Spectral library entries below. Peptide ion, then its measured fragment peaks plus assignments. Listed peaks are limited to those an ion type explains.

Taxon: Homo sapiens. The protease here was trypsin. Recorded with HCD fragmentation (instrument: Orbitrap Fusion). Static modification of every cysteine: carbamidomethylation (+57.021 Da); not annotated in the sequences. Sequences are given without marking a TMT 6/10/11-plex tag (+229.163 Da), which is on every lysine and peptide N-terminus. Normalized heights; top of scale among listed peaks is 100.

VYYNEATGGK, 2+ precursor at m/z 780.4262
[136.076,5] Imm-Y; [230.169,100] tag ion; [301.244,17] a1; [329.237,24] b1; [376.275,19] y1; [433.298,5] y2; [490.317,11] y3; [492.301,15] b2;
[591.365,10] y4; [655.363,5] b3; [662.402,10] y5; [769.407,6] b4; [771.914,5] p-17^2; [791.442,4] y6; [898.452,8] b5; [905.492,7] y7;
[969.480,5] b6; [1068.548,6] y8; [1231.614,10] y9
Posterior probability: 99%

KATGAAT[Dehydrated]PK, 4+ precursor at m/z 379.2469
[153.102,11] internal T[Dehydrated]P-28; [181.097,10] internal T[Dehydrated]P; [230.170,59] tag ion; [237.168,22] y2^2; [294.217,6] b1^2; [314.203,7] y4^2; [329.737,8] b2^2; [376.275,100] y1;
[408.770,93] b4^2; [444.288,94] b5^2; [473.327,51] y2; [479.807,37] b6^2; [521.323,8] b7^2; [556.364,6] y3
Posterior probability: 90%

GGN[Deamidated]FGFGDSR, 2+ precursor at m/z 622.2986
[120.081,20] Imm-F; [158.092,9] y1-17; [175.119,17] y1; [230.170,25] tag ion; [244.139,3] y2-18; [245.124,11] y2-17; [262.151,100] y2; [287.191,3] b1;
[344.212,3] b2; [459.240,32] b3; [606.307,5] b4; [663.328,18] b5; [782.404,7] a6; [785.356,19] y7; [810.393,7] b6; [867.414,4] b7;
[982.446,27] b8
Posterior probability: 99%